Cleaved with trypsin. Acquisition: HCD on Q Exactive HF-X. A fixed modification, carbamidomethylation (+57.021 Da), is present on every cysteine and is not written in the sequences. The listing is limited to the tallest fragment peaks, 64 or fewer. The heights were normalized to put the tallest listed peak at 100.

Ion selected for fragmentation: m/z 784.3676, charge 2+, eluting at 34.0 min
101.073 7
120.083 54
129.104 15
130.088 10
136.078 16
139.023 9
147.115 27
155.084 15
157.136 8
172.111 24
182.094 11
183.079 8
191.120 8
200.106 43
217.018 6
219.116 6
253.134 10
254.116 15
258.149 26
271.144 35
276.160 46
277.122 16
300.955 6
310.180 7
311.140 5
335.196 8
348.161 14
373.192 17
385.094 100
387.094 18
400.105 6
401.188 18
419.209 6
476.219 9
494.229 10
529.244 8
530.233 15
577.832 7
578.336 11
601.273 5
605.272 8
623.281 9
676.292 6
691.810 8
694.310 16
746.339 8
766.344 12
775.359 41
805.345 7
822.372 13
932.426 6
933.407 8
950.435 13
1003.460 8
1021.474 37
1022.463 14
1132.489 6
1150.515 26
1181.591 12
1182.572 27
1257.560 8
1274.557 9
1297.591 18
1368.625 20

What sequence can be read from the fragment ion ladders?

The precursor at m/z 784.3676, charge 2+, has a neutral mass of 1566.721 Da.

y ions read from the C-terminal end; the starting point is water plus a proton (19.018):
y1 147.115: +128.097 = K
y2 276.160: +129.045 = E
y ion 494.229: +218.069 = possibly A + M(+15.99), or M + S
y ion 623.281: +129.052 = E
y ion 694.310: +71.029 = A
y ion 822.372: +128.062 = Q
y ion 950.435: +128.063 = Q
y ion 1021.474: +71.039 = A
y ion 1150.515: +129.041 = E
y ion 1297.591: +147.076 = F
y ion 1368.625: +71.034 = A
The last y ion falls 199.10 short of MH+, which corresponds to possibly A + Q

Start at 1.007 (a proton) and follow the b series from the N-terminus:
b2 200.106: +199.099 = possibly A + Q
b3 271.144: +71.038 = A

Sequence with mass gaps: {199.099}AFEAQQAE{218.069}EK.

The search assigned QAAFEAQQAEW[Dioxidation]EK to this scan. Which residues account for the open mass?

The gap of 199.099 is QA, calculated 199.096.
The gap of 218.069 is W[Dioxidation], calculated 218.069.
Total: 1566.695 Da calculated, 1566.721 Da from the precursor.

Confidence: probable
Fragment annotation: 101.073 is a1+, 120.083 is F immonium, 129.104 is y1-H2O+, 130.088 is y1-NH3+, 147.115 is y1+, 172.111 is a2+, 182.094 is b2-H2O+, 183.079 is b2-NH3+, 191.120 is int AF-CO, 200.106 is b2+, 219.116 is int AF, 253.134 is b3-H2O+, 254.116 is b3-NH3+, 258.149 is y2-H2O+, 271.144 is b3+, 276.160 is y2+, 277.122 is int FE, 348.161 is int AFE, 401.188 is b4-NH3+, 476.219 is y3-H2O+, 494.229 is y3+, 529.244 is b5-H2O+, 530.233 is b5-NH3+, 601.273 is b6-NH3+, 623.281 is y4+, 694.310 is y5+, 775.359 is parent-H2O++, 805.345 is y6-NH3+, 822.372 is y6+, 932.426 is y7-H2O+, 933.407 is y7-NH3+, 950.435 is y7+, 1003.460 is y8-H2O+, 1021.474 is y8+, 1150.515 is y9+, 1274.557 is b11-H2O+, 1297.591 is y10+, 1368.625 is y11+